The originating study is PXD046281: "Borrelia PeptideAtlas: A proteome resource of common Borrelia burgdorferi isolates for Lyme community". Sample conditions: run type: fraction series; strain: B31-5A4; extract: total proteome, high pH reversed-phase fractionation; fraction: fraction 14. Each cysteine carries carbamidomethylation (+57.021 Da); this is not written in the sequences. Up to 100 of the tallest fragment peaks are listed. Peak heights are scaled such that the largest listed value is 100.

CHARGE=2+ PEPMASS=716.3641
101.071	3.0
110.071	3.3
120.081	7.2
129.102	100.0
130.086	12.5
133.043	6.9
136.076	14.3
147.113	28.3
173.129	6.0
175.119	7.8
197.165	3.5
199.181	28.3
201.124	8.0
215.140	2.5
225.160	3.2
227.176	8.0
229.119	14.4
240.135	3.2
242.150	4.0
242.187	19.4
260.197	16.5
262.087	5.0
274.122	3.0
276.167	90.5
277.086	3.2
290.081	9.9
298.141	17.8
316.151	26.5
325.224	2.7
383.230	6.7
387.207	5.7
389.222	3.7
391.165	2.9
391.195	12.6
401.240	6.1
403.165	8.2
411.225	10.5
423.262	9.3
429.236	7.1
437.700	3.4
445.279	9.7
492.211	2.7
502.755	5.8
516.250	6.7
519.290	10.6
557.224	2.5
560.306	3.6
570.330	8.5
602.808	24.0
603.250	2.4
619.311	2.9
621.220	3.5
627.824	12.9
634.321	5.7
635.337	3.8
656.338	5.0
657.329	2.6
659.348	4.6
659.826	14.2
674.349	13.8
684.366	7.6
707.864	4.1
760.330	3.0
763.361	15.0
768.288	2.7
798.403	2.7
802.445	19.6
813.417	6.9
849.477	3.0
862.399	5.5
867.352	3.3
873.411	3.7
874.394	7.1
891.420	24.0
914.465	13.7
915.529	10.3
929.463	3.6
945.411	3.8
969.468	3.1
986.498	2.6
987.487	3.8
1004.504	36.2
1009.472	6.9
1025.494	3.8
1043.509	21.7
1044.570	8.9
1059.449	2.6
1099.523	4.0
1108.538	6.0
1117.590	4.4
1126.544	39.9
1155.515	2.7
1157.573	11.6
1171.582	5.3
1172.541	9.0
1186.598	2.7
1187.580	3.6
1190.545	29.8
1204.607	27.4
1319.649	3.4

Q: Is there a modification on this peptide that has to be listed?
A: Yes, the peptide bears oxidation on M3.

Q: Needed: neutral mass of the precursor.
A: The value is 1430.714 Da, the product of (m/z − 1.00728) and 2.

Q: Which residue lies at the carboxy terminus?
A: Lysine, K.

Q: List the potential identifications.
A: LKM(ox)ETNEFYIK
P(correct): 99%

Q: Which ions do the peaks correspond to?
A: 129.102 (y1-H2O), 1126.544 (y9-CH4SO), 1190.545 (y9), 147.113 (y1), 1043.509 (y8), 242.187 (b2), 260.197 (y2), 136.076 (Imm-Y), 659.826 (y10++), 914.465 (y7), 627.824 (y10-CH4SO++), 130.086 (y1-NH3), 423.262 (y3), 1172.541 (b9), 570.330 (y4), 684.366 (parent-CH4SO++), 120.081 (Imm-F), 1009.472 (b8), 813.417 (y6), 1108.538 (b9-CH4SO), 862.399 (b7), 1025.494 (y8-H2O), 389.222 (b3), 225.160 (b2-NH3), 391.165 (int NEF), 619.311 (b5), 1155.515 (b9-NH3), 325.224 (b3-CH4SO), 492.211 (int TNEF), 798.403 (b7-CH4SO)

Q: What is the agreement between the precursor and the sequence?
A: The theoretical m/z is 716.3631, which gives an error of +1.5 ppm.

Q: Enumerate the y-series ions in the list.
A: y1, y2, y3, y4, y6, y7, y8, y9 and y10.

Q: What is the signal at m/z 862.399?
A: m/z 862.399 is b7: the first 7 residues (LKMETNE), charge 1+.